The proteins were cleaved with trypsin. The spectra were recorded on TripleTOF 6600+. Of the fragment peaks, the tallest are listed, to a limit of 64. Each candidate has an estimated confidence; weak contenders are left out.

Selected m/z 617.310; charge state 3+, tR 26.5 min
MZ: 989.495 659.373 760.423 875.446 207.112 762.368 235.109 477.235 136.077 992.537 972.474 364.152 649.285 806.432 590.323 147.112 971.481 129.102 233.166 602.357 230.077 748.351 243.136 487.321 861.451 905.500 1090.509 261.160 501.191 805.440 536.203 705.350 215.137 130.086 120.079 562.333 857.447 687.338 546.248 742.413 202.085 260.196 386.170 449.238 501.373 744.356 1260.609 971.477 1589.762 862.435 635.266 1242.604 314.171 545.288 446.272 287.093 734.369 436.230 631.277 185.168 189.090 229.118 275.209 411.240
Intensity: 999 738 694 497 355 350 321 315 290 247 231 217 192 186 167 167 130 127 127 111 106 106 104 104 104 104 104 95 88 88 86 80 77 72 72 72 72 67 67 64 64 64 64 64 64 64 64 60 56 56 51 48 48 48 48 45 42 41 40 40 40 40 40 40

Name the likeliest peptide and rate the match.
YAELIDGVNDTGDNLLK
How sure: very high, 99%
Other candidates: n/a

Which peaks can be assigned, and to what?
m/z 989.495: y9
m/z 659.373: y6
m/z 760.423: y7
m/z 875.446: y8
m/z 207.112: a2
m/z 762.368: b7
m/z 235.109: b2
m/z 477.235: b4
m/z 136.077: immonium Y
m/z 972.474: y9-NH3
m/z 364.152: b3
m/z 590.323: b5
m/z 147.112: y1
m/z 971.481: y9-H2O
m/z 129.102: y1-H2O
m/z 602.357: y5
m/z 230.077: int(ND)
m/z 243.136: int(EL)
m/z 487.321: y4
m/z 861.451: b8
m/z 1090.509: b10
m/z 705.350: b6
m/z 130.086: y1-NH3
m/z 857.447: y8-H2O
m/z 687.338: y13 2+
m/z 742.413: y7-H2O
m/z 260.196: y2
m/z 386.170: int(DGVN)
m/z 449.238: a4
m/z 744.356: b7-H2O
m/z 1260.609: y12
m/z 1242.604: y12-H2O
m/z 314.171: int(AEL)
m/z 734.369: a7
m/z 229.118: int(ID)

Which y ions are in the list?
y1, y2, y4, y5, y6, y7, y8, y9, y12 and y13.

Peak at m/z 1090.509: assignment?
m/z 1090.509 represents b10, namely the first 10 residues (YAELIDGVND), charge 1+.